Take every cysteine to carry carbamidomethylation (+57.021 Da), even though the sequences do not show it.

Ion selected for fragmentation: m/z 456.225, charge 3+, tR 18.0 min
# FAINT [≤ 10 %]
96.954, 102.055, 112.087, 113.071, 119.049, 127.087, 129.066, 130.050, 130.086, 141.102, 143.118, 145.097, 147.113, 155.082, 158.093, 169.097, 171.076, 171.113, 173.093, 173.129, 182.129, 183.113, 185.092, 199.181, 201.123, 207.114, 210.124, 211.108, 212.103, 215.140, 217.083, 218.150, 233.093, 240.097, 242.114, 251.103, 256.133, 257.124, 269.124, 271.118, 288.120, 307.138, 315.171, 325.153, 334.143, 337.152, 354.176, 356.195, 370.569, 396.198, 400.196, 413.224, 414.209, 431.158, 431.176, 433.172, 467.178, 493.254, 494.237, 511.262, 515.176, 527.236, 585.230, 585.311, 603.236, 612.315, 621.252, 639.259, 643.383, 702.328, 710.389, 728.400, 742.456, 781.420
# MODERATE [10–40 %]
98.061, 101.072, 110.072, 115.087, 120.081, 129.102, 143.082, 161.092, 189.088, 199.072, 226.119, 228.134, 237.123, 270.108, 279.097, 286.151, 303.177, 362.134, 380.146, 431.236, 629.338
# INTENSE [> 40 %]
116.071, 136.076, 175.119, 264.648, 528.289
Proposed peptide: STYDTAVTPQQR
Match probability: 99%
Lower-ranked matches: nothing close
Calculated monoisotopic mass: 1365.6525 Da | Explained intensity: 63% | Cleavages seen: 8 of 11 | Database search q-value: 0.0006 | Observed mass: 1365.653 Da | Stretches of unproven order: S1-T2, Y3-D4, T5-A6
Peaks accounted for:
101.072 imm. Q
112.087 imm. R-NH3
136.076 imm. Y
143.118 internal AV-CO
145.097 internal TA-CO
155.082 internal TA-H2O
158.093 y1-NH3
161.092 a2
171.076 b2-H2O
171.113 internal AV
173.093 internal TA
173.129 internal VT-CO
175.119 y1
183.113 internal VT-H2O
189.088 b2
199.072 internal DT-H2O
201.123 internal VT
217.083 internal DT
226.119 internal PQ
251.103 internal YD-CO
256.133 y4-NH3 2+
257.124 internal QQ
264.648 y4 2+
270.108 internal DTA-H2O
279.097 internal YD
286.151 y2-NH3
288.120 internal DTA
303.177 y2
315.171 y5 2+
334.143 b3-H2O
354.176 internal PQQ
356.195 y6-NH3 2+
362.134 internal TYD-H2O
380.146 internal TYD
413.224 y3-H2O
414.209 y3-NH3
431.236 y3
467.178 b4
511.262 y4-NH3
528.289 y4
612.315 y5-NH3
621.252 b6-H2O
629.338 y5
639.259 b6
710.389 y6-H2O
728.400 y6

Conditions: Proteins were proteolysed with trypsin. Fragmentation method: HCD.